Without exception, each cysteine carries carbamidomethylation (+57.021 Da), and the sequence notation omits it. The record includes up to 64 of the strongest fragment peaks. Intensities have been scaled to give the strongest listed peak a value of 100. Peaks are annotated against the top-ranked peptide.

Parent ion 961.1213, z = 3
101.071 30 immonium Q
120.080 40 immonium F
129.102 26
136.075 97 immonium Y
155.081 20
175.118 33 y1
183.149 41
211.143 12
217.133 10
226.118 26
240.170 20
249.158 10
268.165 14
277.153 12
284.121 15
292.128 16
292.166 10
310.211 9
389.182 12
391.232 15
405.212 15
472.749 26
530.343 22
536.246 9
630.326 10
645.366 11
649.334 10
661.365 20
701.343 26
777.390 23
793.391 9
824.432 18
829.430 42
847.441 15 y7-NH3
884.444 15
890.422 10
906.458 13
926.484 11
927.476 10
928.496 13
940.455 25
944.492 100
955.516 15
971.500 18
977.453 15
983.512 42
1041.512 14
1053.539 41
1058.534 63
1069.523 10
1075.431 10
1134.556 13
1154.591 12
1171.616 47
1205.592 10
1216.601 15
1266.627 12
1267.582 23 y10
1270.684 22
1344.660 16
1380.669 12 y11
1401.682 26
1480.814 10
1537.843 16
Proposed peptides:
  NLKDGFDISNNPWICDQNLADLYR - 60%
Measured neutral mass: 2880.342 Da

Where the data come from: The protease used was trypsin. What were the spectra measured on? Orbitrap Exploris 480.